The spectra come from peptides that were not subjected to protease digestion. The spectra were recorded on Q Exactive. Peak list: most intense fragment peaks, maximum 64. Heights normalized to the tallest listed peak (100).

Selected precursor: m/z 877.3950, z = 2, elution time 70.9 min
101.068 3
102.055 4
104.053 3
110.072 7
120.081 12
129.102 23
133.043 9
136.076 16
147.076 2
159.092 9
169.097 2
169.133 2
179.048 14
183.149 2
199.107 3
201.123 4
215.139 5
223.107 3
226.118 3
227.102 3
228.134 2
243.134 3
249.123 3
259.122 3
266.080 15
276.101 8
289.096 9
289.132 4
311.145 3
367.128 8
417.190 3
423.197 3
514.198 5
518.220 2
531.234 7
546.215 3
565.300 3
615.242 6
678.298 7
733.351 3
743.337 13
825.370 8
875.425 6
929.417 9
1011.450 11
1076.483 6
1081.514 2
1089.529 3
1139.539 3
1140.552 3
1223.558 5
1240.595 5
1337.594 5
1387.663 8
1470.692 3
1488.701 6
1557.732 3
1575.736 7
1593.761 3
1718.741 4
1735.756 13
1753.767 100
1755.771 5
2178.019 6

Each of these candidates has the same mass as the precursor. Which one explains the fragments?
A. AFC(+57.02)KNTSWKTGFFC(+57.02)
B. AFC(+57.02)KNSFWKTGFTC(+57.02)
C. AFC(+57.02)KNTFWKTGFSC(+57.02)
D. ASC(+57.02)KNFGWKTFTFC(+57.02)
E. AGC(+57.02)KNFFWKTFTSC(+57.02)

E = AGC(+57.02)KNFFWKTFTSC(+57.02).

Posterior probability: 0.99
Labelled peaks: y2+ 266.080; y1+ 179.048; y6+ 743.337; immonium F 120.081; b8+ 1011.450; y7+ 929.417; b3+ 289.096; immonium C(cam) 133.043; immonium W 159.092; y3+ 367.128; b7+ 825.370; b11+ 1387.663; b13+ 1575.736; b6+ 678.298; b5+ 531.234; y8+ 1076.483; b12+ 1488.701; y5+ 615.242; y4+ 514.198; y9+ 1223.558; y10+ 1337.594; b10+ 1240.595; C(+57.02)K internal 289.132; y11++ 733.351; b13-H2O+ 1557.732; b4+ 417.190; b12-H2O+ 1470.692; TF internal 249.123; b9+ 1139.539